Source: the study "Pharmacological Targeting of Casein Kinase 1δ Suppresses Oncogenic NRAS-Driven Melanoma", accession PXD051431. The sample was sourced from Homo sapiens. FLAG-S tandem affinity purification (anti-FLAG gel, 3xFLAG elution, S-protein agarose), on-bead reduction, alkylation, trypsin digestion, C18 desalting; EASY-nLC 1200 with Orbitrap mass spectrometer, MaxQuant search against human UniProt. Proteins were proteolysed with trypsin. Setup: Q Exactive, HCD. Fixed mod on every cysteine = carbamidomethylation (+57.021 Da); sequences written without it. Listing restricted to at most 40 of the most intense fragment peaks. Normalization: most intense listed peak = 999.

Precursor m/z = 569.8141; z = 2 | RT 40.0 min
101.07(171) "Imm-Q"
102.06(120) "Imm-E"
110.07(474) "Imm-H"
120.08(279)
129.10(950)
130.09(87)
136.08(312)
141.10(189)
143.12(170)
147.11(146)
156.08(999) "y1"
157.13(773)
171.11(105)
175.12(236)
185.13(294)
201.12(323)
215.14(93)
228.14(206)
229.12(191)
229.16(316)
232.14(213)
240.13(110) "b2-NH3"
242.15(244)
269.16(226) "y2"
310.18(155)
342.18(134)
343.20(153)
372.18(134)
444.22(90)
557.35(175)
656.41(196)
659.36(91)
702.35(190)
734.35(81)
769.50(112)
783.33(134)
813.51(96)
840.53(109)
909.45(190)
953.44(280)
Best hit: KQELEEILH [possible]
Neutral mass: 1137.614 Da